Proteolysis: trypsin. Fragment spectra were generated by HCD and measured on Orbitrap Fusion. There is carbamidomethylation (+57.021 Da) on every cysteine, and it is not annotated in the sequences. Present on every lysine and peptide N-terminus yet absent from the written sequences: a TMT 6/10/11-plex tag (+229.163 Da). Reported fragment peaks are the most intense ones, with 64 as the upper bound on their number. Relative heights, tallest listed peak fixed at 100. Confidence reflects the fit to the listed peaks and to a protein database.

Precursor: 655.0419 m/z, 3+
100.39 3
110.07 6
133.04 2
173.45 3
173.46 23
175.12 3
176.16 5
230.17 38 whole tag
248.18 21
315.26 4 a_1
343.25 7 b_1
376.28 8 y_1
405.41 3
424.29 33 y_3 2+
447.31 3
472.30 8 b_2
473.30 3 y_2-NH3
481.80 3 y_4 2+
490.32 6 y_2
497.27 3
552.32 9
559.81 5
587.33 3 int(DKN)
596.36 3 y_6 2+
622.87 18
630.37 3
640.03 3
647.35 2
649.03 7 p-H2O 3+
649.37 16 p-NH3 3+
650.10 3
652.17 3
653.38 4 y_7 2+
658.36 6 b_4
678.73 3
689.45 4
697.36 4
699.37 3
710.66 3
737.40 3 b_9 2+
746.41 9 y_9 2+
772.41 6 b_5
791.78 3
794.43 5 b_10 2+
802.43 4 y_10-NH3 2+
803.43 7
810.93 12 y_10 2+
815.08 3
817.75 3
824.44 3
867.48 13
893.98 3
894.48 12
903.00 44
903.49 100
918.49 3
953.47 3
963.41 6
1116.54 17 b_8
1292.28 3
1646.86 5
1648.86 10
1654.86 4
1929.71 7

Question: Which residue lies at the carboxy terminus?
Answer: Lysine (K).

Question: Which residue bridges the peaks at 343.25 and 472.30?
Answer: Between the peaks lies a gap of 129.05, matching glutamate (E), for which the residue mass is 129.04.

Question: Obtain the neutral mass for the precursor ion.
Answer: First m/z − 1.00728, then × 3: 1962.104 Da.

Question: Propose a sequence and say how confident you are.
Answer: LEGENTQDKNK
Match confidence: near certain

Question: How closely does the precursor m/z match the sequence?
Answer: Calculation gives m/z 655.0403, hence an error of +2.5 ppm.

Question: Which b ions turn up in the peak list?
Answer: b1, b2, b4, b5, b8, b9 and b10.